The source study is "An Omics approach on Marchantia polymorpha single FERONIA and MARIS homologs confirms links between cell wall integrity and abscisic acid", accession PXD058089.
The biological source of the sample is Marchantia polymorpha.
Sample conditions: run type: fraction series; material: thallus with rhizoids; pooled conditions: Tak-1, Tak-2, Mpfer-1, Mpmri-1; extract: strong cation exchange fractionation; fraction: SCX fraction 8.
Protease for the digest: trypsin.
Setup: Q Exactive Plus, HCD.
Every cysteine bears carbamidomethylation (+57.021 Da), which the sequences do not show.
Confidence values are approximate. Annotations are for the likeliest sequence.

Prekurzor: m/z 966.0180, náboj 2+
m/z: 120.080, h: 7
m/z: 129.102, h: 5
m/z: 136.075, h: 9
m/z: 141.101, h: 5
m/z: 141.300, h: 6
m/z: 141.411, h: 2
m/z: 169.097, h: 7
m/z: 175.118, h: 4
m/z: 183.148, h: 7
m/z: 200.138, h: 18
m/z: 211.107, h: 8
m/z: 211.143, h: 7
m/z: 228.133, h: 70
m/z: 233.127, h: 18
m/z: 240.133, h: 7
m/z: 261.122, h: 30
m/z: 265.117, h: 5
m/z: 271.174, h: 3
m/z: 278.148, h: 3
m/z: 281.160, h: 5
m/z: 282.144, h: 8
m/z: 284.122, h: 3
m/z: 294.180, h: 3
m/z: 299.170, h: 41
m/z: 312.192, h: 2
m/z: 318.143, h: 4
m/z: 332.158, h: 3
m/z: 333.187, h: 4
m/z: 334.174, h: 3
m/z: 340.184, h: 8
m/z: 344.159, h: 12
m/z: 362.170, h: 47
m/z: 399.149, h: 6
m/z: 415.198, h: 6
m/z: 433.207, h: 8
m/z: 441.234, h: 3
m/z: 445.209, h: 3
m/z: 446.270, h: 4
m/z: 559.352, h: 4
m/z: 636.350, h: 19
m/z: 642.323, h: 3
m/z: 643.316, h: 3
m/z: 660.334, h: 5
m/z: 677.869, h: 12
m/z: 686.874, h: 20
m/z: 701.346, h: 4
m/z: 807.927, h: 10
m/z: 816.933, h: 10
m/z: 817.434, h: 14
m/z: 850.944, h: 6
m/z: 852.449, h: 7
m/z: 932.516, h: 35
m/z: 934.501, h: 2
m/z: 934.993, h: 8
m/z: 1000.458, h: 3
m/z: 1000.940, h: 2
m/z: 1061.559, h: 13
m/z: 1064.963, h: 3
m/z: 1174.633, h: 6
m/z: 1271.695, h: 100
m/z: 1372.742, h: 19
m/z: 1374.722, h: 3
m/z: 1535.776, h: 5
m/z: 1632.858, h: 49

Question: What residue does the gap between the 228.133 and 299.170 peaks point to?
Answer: Measured gap 71.037 versus residue mass 71.037: a match to alanine (A).

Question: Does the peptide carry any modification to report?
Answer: No modifications to list.

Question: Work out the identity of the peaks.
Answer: 175.12: y1, 333.19: y3, 446.27: y4, 559.35: y5, 932.52: y8, 1061.56: y9, 1174.63: y10, 1271.70: y11, 636.35: y11^2, 1372.74: y12, 686.87: y12^2, 1632.86: y14, 816.93: y14^2, 852.45: y15^2, 228.13: b2, 299.17: b3, 660.33: b6, 677.87: y12-H2O^2, 807.93: y14-H2O^2, 211.11: b2-NH3, 281.16: b3-H2O, 282.14: b3-NH3, 642.32: b6-H2O, 200.14: a2, 271.17: a3, 141.10: int. AP-CO, 169.10: int. AP, 183.15: int. PI-CO, 211.14: int. PI, 233.13: int. PY-CO, 261.12: int. PY, 265.12: int. YT, 294.18: int. TPI-H2O, 312.19: int. TPI, 332.16: int. APY, 340.18: int. PIE, 344.16: int. PYT-H2O, 362.17: int. PYT, 433.21: int. APYT, 441.23: int. TPIE, 701.35: int. PYTPIE, 120.08: immonium F, 136.08: immonium Y, 817.43: y14^2 13C

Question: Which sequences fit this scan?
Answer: {"NLAPYTPIEPFEILSAR": "very high, 99%"}

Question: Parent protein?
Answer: histidinol-phosphate transaminase (AXG93_1154s1790, A0A176WT51), residues 68 to 84; it is shared, with other genes numbering 1.